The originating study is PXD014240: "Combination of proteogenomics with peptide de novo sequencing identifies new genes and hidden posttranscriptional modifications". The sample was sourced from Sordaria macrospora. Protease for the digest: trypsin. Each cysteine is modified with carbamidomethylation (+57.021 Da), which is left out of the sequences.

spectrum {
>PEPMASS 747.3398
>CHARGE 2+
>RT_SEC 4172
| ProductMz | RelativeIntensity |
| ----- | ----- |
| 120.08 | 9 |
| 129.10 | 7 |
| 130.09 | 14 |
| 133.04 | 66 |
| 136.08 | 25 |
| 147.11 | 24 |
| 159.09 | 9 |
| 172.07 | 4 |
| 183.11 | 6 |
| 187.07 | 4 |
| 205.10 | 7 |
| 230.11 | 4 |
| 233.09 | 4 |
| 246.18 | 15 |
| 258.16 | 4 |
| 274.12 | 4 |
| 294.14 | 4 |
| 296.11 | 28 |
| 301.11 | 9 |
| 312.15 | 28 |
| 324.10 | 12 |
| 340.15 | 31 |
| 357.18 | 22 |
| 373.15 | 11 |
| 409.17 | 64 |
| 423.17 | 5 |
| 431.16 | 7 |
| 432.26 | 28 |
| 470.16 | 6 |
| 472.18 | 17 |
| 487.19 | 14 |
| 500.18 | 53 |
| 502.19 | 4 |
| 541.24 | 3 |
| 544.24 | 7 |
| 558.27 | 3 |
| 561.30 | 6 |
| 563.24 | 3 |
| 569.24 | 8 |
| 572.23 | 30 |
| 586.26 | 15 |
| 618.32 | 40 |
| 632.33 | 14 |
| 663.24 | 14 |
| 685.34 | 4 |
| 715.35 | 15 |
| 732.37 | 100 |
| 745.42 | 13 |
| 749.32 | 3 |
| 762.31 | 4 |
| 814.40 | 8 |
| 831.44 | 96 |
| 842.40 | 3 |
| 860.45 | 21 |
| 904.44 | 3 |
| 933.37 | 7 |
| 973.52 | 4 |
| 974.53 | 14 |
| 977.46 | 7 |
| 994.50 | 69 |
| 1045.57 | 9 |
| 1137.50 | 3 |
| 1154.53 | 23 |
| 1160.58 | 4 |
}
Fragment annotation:
147.11,y1
246.18,y2
432.26,y3
561.30,y4
618.32,y5
732.37,y6
831.44,y7
994.50,y8
1154.53,y9
340.15,b3
500.18,b4
663.24,b5
762.31,b6
933.37,b8
129.10,y1-H2O
130.09,y1-NH3
715.35,y6-NH3
814.40,y7-NH3
1137.50,y9-NH3
312.15,a3
172.07,int. NG
187.07,int. GE
274.12,int. IC
296.11,int. CY-CO
301.11,int. NGE
324.10,int. CY
373.15,int. GEW
423.17,int. CYV
487.19,int. NGEW
133.04,C(cam) immonium
136.08,Y immonium
159.09,W immonium
Proposed sequence: [Gln->pyro-Glu]-QDICYVNGEWVK - 0.99
Elemental formula: C67H96N16O21S
Theoretical neutral mass: 1492.6657 Da
Precursor error: -0.4 ppm
Explained intensity: 70%
Cleavages seen: 9 of 11
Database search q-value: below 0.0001
From protein: Succinate-semialdehyde dehydrogenase (SMACR_00212, A0A8S9A7Z7)
Taxon: Sordaria macrospora